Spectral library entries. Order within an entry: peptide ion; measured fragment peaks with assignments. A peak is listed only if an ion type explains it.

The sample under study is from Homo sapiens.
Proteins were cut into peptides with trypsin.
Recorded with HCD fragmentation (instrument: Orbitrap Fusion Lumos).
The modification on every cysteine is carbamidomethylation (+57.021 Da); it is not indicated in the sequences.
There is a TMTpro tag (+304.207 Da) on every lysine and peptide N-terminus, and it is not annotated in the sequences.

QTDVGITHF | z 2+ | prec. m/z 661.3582
	110.071 85 (Imm-H)
	211.119 10 (TH-CO internal)
	239.114 32 (TH internal)
	285.134 16 (y2-H2O)
	303.145 71 (y2)
	386.182 4 (y3-H2O)
	404.193 25 (y3)
	433.273 19 (b1)
	534.321 6 (b2)
	574.298 9 (y5)
	578.817 4 (b8²⁺)
	649.348 66 (b3)
	673.366 10 (y6)
	720.421 5 (a4)
	748.416 34 (b4)
	805.437 100 (b5)
	890.527 19 (a6)
	918.521 50 (b6)
	991.574 5 (a7)
	1001.558 33 (b7-H2O)
	1019.569 38 (b7)
Confidence in the match: secure

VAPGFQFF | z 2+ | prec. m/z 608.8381
	120.081 100 (Imm-F)
	155.081 3 (PG internal)
	166.086 9 (y1)
	248.139 3 (FQ-CO internal)
	276.133 7 (FQ internal)
	302.149 4 (PGF internal)
	305.214 3 (intact tag)
	313.154 15 (y2)
	376.288 6 (a1)
	404.282 33 (b1)
	423.202 4 (y3-H2O)
	430.208 11 (PGFQ internal)
	447.324 2 (a2)
	475.320 72 (b2)
	601.399 2 (a4)
	629.394 65 (b4)
	748.467 15 (a5)
	776.462 29 (b5)
	876.526 4 (a6)
	904.521 14 (b6)
Confidence in the match: secure